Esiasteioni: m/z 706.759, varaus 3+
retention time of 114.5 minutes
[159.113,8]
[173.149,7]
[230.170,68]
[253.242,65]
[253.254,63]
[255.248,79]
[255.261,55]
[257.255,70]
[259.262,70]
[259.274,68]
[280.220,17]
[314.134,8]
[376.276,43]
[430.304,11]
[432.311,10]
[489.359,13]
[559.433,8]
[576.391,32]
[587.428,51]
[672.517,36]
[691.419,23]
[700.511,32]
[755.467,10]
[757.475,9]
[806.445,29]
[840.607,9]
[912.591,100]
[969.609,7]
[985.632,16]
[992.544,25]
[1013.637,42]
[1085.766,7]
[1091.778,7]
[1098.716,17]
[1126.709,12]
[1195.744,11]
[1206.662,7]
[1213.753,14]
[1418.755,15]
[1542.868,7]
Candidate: [TMT6plex]-K[TMT6plex]IPDTISVDDSIK[TMT6plex] 99%
Mods: a TMT 6/10/11-plex tag on the N-terminus, a TMT 6/10/11-plex tag on K1 and a TMT 6/10/11-plex tag on K13
Monoisotopic mass: 2117.2552 Da
Explained intensity: 47%
Bond coverage: 11 of 12
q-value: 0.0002
Protein match: Cytochrome c oxidase subunit 5b (MGAL_10B081062, A0A8B6G2D2)
Residues whose order the peaks leave open: P3-D4
Ion assignments:
[159.113,8] ?
[173.149,7] ?
[230.170,68] intact tag
[253.242,65] ?
[253.254,63] ?
[255.248,79] ?
[255.261,55] ?
[257.255,70] ?
[259.262,70] ?
[259.274,68] ?
[280.220,17] ?
[314.134,8] internal PDT
[376.276,43] y1
[430.304,11] ?
[432.311,10] ?
[489.359,13] y2
[559.433,8] a1
[576.391,32] y3
[587.428,51] b1
[672.517,36] a2
[691.419,23] y4
[700.511,32] b2
[755.467,10] ?
[757.475,9] ?
[806.445,29] y5
[840.607,9] ?
[912.591,100] b4
[969.609,7] ?
[985.632,16] ?
[992.544,25] y7
[1013.637,42] b5
[1085.766,7] ?
[1091.778,7] ?
[1098.716,17] ?
[1126.709,12] ?
[1195.744,11] b7-H2O
[1206.662,7] ?
[1213.753,14] b7
[1418.755,15] y11
[1542.868,7] b10

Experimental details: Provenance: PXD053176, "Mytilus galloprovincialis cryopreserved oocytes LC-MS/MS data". Species: Mytilus galloprovincialis. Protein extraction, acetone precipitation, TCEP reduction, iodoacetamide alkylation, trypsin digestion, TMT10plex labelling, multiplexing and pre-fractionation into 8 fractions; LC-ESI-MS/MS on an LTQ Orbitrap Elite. The sample: material: oocytes; multiplexed conditions: seawater control, DMSO 1.5 M, ethylene glycol 1.5 M, each cryoprotectant with flash freezing or monitored slow freezing; fraction: 6. Peptides were generated by digestion with trypsin. Data were collected on LTQ Orbitrap Elite.